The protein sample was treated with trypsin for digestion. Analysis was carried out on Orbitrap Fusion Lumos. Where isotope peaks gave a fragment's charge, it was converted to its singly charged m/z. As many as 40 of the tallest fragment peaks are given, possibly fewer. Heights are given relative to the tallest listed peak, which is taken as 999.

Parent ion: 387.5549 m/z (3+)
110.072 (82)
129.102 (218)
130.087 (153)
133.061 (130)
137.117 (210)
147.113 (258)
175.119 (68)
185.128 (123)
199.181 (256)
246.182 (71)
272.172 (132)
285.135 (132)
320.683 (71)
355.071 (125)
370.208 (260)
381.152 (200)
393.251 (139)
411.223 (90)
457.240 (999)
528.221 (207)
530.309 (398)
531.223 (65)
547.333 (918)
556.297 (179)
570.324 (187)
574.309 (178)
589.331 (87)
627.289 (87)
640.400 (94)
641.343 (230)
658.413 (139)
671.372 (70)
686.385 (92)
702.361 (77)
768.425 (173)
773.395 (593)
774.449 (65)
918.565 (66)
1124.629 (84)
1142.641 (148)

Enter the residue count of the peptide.
The peptide is 10 residues long.

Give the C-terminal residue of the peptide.
Arginine (R).

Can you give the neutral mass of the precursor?
Subtract 1.00728 from the m/z and multiply the result by 3: 1159.643 Da.

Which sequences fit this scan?
QQK[+8.0142]PTLSGQR[+10.0083] (almost certain, 99%)

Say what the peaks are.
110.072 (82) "unassigned"
129.102 (218) "unassigned"
130.087 (153) "unassigned"
133.061 (130) "unassigned"
137.117 (210) "unassigned"
147.113 (258) "unassigned"
175.119 (68) "unassigned"
185.128 (123) "y1"
199.181 (256) "unassigned"
246.182 (71) "unassigned"
272.172 (132) "unassigned"
285.135 (132) "unassigned"
320.683 (71) "unassigned"
355.071 (125) "unassigned"
370.208 (260) "y3"
381.152 (200) "unassigned"
393.251 (139) "unassigned"
411.223 (90) "unassigned"
457.240 (999) "y4"
528.221 (207) "unassigned"
530.309 (398) "unassigned"
531.223 (65) "unassigned"
547.333 (918) "unassigned"
556.297 (179) "unassigned"
570.324 (187) "y5"
574.309 (178) "b5-NH3"
589.331 (87) "unassigned"
627.289 (87) "unassigned"
640.400 (94) "unassigned"
641.343 (230) "unassigned"
658.413 (139) "unassigned"
671.372 (70) "y6"
686.385 (92) "unassigned"
702.361 (77) "unassigned"
768.425 (173) "y7"
773.395 (593) "unassigned"
774.449 (65) "unassigned"
918.565 (66) "unassigned"
1124.629 (84) "unassigned"
1142.641 (148) "unassigned"